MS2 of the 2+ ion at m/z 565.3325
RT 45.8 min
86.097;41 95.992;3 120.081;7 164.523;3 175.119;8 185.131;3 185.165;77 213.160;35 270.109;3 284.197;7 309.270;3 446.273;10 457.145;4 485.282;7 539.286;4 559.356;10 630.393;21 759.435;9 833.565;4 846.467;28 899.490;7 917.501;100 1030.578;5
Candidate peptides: {"VIASEALSAIR": "99%"}
Modified residues: none; Calculated monoisotopic mass: 1128.6503 Da; Precursor mass error: +0.2 ppm; Intensity explained: 90%; Taxon: Arabidopsis thaliana
Assignments: [(175.119, "y1"), (446.273, "y4"), (559.356, "y5"), (630.393, "y6"), (759.435, "y7"), (846.467, "y8"), (917.501, "y9"), (1030.578, "y10"), (213.160, "b2"), (284.197, "b3"), (899.490, "y9-H2O"), (185.165, "a2"), (86.097, "L/I immonium")]

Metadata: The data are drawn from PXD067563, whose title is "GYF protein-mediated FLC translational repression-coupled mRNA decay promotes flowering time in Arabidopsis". Sample species: Arabidopsis thaliana. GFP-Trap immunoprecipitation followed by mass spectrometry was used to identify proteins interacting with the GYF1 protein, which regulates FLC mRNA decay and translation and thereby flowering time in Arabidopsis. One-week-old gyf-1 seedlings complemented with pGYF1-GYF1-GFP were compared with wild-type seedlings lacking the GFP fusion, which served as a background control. The sample: material: seedlings; time: 1 week old; genotype: gyf-1 complemented with pGYF1-GYF1-GFP; treatment: GFP-Trap pull-down; extract: GFP-Trap immunoprecipitate, on-bead digest. Digestion enzyme: trypsin. Measured on Orbitrap Eclipse (HCD).